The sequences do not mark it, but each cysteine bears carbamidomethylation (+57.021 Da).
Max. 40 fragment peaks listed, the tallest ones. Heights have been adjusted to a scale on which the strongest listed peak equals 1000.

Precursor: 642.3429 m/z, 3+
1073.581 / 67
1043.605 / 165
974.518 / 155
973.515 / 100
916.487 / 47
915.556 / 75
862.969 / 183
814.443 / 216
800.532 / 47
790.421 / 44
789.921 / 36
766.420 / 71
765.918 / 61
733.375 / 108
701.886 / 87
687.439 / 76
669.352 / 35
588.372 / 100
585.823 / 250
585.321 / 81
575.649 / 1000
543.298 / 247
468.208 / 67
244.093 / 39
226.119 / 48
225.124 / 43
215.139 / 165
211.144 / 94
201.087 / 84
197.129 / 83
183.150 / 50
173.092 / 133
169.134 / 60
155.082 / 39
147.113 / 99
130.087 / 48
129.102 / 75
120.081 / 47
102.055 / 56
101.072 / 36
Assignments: 147.113 is y1; 701.886 is y12²⁺; 765.918 is y13²⁺; 814.443 is y14²⁺; 543.298 is y14³⁺; 862.969 is y15²⁺; 575.649 is y15³⁺; 201.087 is b2; 129.102 is y1-H2O; 130.087 is y1-NH3; 173.092 is a2; 101.072 is imm. Q; 102.055 is imm. E; 766.420 is y13²⁺ 13C
Candidates, best first:
- AEPPQAMNALMRLNQLK - very likely
Modified residues: none
Molecular formula: C82H141N25O24S2
Calculated monoisotopic mass: 1924.0023 Da
Error: +2.4 ppm
Backbone bonds with an ion: 5 of 16
Protein: Interleukin enhancer-binding factor 3 (ILF3, Q12906)
Taxon: Homo sapiens
Neutral mass: 1924.007 Da

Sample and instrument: The sample derives from Homo sapiens. Experimental condition: method: Q Exactive, LC-MS/MS. Protease for the digest: trypsin. The peptide ions were fragmented by HCD.